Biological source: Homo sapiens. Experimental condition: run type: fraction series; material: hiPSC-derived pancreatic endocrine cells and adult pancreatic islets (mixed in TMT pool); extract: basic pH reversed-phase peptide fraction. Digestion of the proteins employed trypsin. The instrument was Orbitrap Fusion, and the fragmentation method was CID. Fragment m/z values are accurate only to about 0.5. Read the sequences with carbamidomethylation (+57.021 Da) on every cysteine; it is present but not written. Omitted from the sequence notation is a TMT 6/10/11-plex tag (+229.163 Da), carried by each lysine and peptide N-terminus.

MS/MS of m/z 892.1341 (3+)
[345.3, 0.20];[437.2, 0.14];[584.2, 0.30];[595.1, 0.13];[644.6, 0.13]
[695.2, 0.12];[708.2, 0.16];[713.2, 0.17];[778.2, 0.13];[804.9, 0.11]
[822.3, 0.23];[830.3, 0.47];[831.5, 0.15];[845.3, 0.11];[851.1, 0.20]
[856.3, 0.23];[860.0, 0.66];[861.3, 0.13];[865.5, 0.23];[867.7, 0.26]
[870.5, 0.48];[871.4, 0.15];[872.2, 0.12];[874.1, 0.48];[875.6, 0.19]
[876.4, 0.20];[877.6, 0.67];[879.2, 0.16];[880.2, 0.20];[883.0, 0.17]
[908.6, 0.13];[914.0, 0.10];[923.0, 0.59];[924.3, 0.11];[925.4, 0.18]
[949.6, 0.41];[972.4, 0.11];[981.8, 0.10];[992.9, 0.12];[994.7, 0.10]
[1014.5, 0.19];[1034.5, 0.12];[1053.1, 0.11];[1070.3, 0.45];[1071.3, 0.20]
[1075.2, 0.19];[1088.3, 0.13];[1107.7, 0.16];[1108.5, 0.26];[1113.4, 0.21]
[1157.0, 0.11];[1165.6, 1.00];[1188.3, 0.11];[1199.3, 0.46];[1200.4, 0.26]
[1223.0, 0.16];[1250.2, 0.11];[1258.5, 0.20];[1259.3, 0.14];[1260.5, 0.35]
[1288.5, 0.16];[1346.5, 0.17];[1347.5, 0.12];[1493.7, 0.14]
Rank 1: N[Deamidated]DFGNFFGSAVTKPSSSVTPR, probability 0.75
Peak identities: 345.3 b1; 584.2 y15+++; 644.6 b10++ or y10++; 778.2 b5; 830.3 y8; 831.5 y8 iso1; 875.6 y15++; 914.0 b13-H2O++; 923.0 b13++; 925.4 b6; 1034.5 y18++; 1108.5 y19++; 1165.6 y20++